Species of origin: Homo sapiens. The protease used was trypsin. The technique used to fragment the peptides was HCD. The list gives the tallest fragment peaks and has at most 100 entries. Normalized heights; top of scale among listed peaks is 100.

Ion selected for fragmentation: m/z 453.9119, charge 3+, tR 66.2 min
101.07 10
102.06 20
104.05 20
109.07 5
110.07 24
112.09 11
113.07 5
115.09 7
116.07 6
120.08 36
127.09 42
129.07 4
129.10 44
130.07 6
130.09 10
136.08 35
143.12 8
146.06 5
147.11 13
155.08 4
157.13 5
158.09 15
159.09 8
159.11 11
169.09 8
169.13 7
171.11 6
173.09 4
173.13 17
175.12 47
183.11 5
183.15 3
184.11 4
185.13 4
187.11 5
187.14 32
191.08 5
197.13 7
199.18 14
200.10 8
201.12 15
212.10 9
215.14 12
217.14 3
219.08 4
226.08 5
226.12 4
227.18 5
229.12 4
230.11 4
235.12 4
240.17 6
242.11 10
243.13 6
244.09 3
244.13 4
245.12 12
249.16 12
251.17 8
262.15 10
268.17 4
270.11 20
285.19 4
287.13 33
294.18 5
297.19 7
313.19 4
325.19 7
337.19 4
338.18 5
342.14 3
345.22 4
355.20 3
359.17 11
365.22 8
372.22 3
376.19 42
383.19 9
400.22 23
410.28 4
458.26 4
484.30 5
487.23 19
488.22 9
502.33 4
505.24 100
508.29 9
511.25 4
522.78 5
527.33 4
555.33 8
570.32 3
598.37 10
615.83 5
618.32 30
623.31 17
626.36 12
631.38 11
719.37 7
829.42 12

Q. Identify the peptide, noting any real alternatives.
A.
- [Carbamyl]-DKILGATIENSR	99%

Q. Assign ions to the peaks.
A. imm E 102.06; imm R-NH3 112.09; y1-NH3+ 158.09; y1+ 175.12; int. GAT-H2O 212.10; int. GAT 230.11; y2-NH3+ 245.12; y2+ 262.15; b2-NH3+ 270.11; b2+ 287.13; y3-NH3+ 359.17; a3+ 372.22; y3+ 376.19; b3-NH3+ 383.19; b3+ 400.22; y4-H2O+ 487.23; y4+ 505.24; b5+ 570.32; y5+ 618.32; y6+ 719.37; y8-H2O+ 829.42

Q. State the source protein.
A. Keratin, type I cytoskeletal 19 (KRT19, P08727), residues 139 to 150.

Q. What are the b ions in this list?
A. b2, b3 and b5.

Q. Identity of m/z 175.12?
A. m/z 175.12 is assigned as y1+, that is, the last residue (R), charge 1+.